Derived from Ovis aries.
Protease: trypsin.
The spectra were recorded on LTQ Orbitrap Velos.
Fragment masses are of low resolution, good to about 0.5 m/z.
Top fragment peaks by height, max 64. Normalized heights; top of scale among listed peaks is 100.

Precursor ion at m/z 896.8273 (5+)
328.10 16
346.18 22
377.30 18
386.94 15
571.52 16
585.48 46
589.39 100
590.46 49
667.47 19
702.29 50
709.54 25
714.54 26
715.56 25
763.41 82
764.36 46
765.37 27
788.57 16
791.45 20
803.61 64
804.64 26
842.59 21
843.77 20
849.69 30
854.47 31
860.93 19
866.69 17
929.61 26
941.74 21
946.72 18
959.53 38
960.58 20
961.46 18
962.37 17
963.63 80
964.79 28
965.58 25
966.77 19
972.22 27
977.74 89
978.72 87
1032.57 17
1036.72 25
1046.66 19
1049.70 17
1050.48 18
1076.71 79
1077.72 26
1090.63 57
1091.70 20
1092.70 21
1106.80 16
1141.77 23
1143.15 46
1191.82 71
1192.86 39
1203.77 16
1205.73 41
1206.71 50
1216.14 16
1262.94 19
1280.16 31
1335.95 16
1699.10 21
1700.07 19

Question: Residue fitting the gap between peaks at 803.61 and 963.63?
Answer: Observed 160.02, residue mass 160.03, matched to cysteine (C) with carbamidomethylation.

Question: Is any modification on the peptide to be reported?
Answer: Yes, it carries carbamidomethylation on C3 and carbamidomethylation on C30.

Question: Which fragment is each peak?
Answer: 377.30: y3 +TEK; 589.39: y5 +PD; 702.29: y6 +L; 803.61: y7 +T; 963.63: y8 +C[Carbamidomethyl]; 1076.71: y9 +I; 1191.82: y10 +D; 1262.94: y11 +A; 1049.70: y26 3+; 1092.70: y27 3+ +E; 763.41: b6; 977.74: b8 +LT; 1090.63: b9 +L; 1205.73: b10 +D; 849.69: b14 2+; 1141.77: b19 2+; 571.52: y5-H2O; 959.53: b8-H2O; 590.46: y5 M+1; 764.36: b6 M+1; 804.64: y7 M+1; 964.79: y8 M+1; 1077.72: y9 M+1; 1091.70: b9 M+1; 1192.86: y10 M+1

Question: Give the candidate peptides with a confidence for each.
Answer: RPC[Carbamidomethyl]FSDLTLDETYVPKPFDEKFFTFHADIC[Carbamidomethyl]TLPDTEK
How sure: 0.99

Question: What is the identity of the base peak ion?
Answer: Identity of m/z 589.39: y5 - the last 5 residues (PDTEK), charge 1+.

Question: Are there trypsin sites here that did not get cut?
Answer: Count: 1. Location: after K21.

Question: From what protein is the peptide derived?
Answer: Albumin (ALB, P14639), residues 508 to 544; number of other genes with the same peptide: 1.

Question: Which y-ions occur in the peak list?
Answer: y3, y5, y6, y7, y8, y9, y10, y11, y26 and y27.